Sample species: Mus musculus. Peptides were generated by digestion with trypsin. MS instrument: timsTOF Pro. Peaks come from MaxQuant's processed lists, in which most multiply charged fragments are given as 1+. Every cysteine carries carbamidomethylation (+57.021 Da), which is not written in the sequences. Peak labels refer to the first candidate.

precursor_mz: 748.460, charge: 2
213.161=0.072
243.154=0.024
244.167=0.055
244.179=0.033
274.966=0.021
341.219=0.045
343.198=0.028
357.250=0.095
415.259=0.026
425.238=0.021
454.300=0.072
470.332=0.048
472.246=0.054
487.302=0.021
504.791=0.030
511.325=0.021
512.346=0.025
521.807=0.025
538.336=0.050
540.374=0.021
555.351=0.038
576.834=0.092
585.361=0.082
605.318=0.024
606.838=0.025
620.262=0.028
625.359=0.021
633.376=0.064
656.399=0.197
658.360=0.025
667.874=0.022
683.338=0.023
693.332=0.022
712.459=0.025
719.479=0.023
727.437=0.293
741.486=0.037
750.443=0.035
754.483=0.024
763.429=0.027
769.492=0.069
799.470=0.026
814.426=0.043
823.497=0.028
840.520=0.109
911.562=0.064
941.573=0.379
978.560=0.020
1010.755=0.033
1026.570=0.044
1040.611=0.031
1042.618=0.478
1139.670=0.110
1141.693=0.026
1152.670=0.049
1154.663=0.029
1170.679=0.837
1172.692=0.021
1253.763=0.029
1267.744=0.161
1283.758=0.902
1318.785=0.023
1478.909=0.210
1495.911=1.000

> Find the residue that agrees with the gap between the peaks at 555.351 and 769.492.
Delta = 214.141; match: lysine (K) with hydroxyisobutyrylation (residue mass 214.132).

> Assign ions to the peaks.
213.161	b2
244.167	y2
343.198	int IQT
357.250	y3
454.300	b4
470.332	y4
504.791	b9-H2O²⁺
521.807	y9²⁺
555.351	b5
576.834	y10-H2O²⁺
585.361	y5
633.376	y11-H2O²⁺
656.399	y6
727.437	y7
741.486	a6
769.492	b6
823.497	b7-NH3
840.520	b7
911.562	b8
941.573	y8
1026.570	b9
1042.618	y9
1139.670	b10
1152.670	y10-H2O
1170.679	y10
1283.758	y11
1495.911	parent

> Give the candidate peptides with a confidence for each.
VLIQTK(hib)AADILPK (very likely)

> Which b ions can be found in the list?
b2, b4, b5, b6, b7, b8, b9 and b10.

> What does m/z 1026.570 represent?
That's b9 at m/z 1026.570, in other words the first 9 residues (VLIQTKAAD), charge 1+.